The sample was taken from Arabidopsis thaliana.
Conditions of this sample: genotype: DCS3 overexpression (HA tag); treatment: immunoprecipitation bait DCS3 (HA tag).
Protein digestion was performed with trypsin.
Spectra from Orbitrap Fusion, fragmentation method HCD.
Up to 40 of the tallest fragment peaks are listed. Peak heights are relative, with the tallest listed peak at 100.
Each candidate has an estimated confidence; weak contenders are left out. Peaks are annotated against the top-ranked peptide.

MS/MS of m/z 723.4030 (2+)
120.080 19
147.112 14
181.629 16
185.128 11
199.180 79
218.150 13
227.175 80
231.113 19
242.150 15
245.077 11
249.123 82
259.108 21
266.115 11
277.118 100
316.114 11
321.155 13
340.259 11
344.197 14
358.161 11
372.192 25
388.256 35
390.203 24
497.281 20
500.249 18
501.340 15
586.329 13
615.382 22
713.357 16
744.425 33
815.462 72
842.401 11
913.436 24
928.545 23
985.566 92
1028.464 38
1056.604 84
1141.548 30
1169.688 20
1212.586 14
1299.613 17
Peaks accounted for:
120.080 → imm F
147.112 → y1
185.128 → IA internal
218.150 → y2
242.150 → IAG internal
249.123 → a2
259.108 → b2-H2O
277.118 → b2
372.192 → b3-H2O
388.256 → y4
390.203 → b3
500.249 → b5-H2O
501.340 → y5
615.382 → y6
744.425 → y7
815.462 → y8
928.545 → y9
985.566 → y10
1056.604 → y11
1169.688 → y12
Possible identities: {"EFIAGLAENIGLAK": 0.99}
Chemical formula: C66H108N16O20
Monoisotopic mass: 1444.7926 Da
Mass error: -0.8 ppm
Cleavages seen: 11 of 13
Neutral mass: 1444.791 Da
Order not shown by the fragments: E1-F2, G11-L12
Probably co-isolated: ILILDEATSALDAESEHNVK/3 at m/z 723.37, with b2 227.175, b3 340.259, y4 497.281, y6 713.357, y7 842.401, y8 913.436, y9 1028.464, y10 1141.548, y11 1212.586, y12 1299.613